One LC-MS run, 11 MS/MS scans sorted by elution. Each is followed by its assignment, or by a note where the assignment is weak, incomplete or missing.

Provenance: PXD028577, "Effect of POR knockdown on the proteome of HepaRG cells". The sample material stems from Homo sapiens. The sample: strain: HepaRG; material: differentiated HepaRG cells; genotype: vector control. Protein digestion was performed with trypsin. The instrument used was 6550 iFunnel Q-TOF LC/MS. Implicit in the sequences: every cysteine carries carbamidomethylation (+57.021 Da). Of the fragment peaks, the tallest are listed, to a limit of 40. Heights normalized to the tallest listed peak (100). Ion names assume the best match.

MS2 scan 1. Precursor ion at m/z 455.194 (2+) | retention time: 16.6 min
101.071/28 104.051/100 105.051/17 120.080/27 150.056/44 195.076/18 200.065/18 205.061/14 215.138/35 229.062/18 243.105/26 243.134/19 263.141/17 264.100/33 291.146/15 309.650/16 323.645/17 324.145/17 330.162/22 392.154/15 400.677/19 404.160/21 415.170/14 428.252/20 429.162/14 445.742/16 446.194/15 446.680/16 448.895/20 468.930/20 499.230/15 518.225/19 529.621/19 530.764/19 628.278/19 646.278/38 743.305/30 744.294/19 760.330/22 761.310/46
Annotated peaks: Imm-Q (101.071) | Imm-M (104.051) | y1 (150.056) | a2 (215.138) | internal QN (243.105) | b2 (243.134) | y2 (264.100) | b3 (330.162) | y3 (392.154) | precursor-18^2+ (446.194) | precursor-17^2+ (446.680) | b5 (518.225) | b6-18 (628.278) | b6 (646.278) | b7-17 (743.305) | b7 (760.330)
Possible peptides: {"LESGMQNM": "very likely, 90%"}

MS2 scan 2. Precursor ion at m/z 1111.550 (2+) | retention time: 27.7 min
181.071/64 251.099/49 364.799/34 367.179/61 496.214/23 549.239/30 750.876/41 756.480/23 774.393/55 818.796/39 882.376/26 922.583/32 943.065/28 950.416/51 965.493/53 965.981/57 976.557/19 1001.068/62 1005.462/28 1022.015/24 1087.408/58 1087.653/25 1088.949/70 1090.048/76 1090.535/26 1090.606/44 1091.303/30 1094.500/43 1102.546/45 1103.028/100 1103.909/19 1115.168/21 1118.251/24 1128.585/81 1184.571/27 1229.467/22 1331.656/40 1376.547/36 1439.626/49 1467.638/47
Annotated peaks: none made
Possible peptides: no confident match

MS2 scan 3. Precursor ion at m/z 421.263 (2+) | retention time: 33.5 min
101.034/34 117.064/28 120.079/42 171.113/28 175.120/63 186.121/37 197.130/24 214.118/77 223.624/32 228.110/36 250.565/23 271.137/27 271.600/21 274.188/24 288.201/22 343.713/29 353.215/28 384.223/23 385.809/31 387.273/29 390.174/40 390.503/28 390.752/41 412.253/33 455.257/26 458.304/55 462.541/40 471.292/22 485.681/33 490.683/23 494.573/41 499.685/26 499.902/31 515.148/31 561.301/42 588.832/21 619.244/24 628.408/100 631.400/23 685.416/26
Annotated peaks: b1 (101.034) | y1 (175.120) | a2 (186.121) | b2 (214.118) | b3 (271.137) | y2 (274.188) | b4 (384.223) | y3 (387.273) | precursor-18^2+ (412.253) | b5 (455.257) | y4 (458.304) | y6 (628.408)
Possible peptides: {"(+43.01)-GIGLAIVR": "very likely, 85%"}

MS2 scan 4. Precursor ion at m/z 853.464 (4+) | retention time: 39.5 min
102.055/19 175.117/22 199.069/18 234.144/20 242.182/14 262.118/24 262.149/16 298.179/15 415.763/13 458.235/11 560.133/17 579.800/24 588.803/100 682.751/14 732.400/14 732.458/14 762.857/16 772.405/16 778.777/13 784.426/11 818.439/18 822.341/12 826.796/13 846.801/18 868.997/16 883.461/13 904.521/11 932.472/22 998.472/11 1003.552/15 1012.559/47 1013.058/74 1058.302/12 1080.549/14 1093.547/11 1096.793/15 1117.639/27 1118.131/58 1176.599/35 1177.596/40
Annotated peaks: Imm-E (102.055) | y1 (175.117) | b2 (242.182) | y2 (262.149) | y8-17^2+ (458.235) | y10-18^2+ (579.800) | y10^2+ (588.803) | b23^3+ (826.796) | b16^2+ (868.997) | b17^2+ (904.521) | y8 (932.472) | b19-18^2+ (1003.552) | b19^2+ (1012.559) | b19^2+ iso1 (1013.058) | b21^2+ (1117.639) | b21^2+ iso1 (1118.131) | y10 (1176.599) | y10 iso1 (1177.596)
Possible peptides: {"KLPPLPSLTSQPHQVLASEPIPFSDLQQVSR at M+1": "likely, 80%"}

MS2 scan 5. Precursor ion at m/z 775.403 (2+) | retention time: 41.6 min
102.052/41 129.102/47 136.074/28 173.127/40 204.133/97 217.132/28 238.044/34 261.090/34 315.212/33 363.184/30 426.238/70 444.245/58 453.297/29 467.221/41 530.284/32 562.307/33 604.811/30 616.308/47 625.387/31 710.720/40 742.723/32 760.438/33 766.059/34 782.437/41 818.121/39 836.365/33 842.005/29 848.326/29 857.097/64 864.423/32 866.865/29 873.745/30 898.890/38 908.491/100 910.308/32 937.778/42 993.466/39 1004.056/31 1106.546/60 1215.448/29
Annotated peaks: a1 (129.102) | y2 (204.133) | b4-18 (426.238) | b4 (444.245) | y7 (864.423) | y8 (993.466) | y9 (1106.546)
Possible peptides: {"(+43.01)-ISSLLEEQFQQGK": "long shot, 35%"}

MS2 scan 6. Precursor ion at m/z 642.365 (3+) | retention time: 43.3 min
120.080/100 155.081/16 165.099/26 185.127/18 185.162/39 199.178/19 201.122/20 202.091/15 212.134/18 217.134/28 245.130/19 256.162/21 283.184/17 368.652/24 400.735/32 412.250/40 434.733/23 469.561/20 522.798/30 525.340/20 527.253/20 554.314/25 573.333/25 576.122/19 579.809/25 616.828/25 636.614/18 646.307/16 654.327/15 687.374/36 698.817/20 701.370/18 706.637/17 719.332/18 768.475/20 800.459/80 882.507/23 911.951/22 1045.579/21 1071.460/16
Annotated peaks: Imm-F (120.080) | internal AI (185.127) | a2 (185.162) | y7^2+ (400.735) | b4 (412.250) | y9^2+ (522.798) | b5 (525.340) | y5 (573.333) | y10^2+ (579.809) | y6 (687.374) | y7 (800.459)
Possible peptides: {"LVQAIIENPFLNGEVIR": "very likely, 90%"}

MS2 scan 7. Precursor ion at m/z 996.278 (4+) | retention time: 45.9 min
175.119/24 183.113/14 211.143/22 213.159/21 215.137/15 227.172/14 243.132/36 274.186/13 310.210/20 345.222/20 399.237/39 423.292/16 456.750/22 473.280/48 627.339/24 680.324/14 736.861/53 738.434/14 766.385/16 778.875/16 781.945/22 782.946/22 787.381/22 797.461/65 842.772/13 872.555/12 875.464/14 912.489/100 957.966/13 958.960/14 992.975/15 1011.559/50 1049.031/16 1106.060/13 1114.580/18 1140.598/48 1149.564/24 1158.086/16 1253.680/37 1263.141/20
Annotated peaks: none made
Possible peptides: no reliable match

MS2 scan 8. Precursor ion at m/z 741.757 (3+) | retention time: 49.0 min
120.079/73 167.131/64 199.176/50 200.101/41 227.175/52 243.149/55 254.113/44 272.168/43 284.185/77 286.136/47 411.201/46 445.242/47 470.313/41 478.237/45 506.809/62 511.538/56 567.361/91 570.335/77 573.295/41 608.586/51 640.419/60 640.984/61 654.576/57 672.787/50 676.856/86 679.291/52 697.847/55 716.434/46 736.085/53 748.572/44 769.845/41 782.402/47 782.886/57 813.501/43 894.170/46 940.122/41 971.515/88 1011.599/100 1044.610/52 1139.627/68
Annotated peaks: Imm-F (120.079) | b2 (227.175) | y2 (272.168) | y5^2+ (284.185) | internal PTVF (445.242) | y4 (470.313) | y5 (567.361) | y10^2+ (570.335) | precursor-17^3+ (736.085) | y7 (813.501) | b8 (971.515) | y9 (1011.599)
Possible peptides: {"LLMDDLK(+43.01)VLQPTVFPVVPR": "long shot, 35%"}

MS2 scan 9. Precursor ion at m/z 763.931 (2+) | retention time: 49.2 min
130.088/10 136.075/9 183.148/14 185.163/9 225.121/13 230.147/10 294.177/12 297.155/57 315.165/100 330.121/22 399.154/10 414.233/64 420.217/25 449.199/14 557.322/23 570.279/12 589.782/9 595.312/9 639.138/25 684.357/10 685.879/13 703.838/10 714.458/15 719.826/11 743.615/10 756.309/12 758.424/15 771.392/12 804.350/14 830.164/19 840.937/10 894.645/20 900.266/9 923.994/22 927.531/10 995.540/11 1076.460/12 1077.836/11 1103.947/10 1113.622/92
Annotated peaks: a2 (230.147) | b3-18 (297.155) | b3 (315.165) | b4 (414.233) | y4 (420.217) | y14^2+ (685.879) | y9-18 (927.531) | y11 (1113.622)
Possible peptides: {"(+43.01)-LTGVPAALDLITSGR": "toss-up, 40%"}

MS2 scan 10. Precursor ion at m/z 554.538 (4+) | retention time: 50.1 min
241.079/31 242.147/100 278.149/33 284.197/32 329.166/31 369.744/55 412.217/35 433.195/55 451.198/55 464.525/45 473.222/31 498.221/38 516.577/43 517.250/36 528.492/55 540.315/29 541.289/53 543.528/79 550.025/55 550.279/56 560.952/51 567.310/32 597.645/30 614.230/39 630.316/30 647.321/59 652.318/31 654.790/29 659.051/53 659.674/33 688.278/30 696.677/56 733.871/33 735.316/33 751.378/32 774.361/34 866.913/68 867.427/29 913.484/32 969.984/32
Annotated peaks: none made
Possible peptides: not identified

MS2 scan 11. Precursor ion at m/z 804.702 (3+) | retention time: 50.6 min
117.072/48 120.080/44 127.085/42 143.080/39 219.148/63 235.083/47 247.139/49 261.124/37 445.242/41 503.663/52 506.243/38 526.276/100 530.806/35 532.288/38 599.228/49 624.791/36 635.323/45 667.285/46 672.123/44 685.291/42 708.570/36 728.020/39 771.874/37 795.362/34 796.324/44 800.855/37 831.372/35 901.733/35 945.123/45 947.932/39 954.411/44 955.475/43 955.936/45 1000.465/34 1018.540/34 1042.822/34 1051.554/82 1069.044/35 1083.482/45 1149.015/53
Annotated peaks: Imm-F (120.080) | a2 (219.148) | y8^2+ (526.276) | y4-17 (532.288) | y8 (1051.554) | y17^2+ (1083.482)
Possible peptides: {"VFIMDSCDELIPEYLNFIR + a calcium ion in place of two protons (+37.947 Da) (site open)": "long shot, 25%"}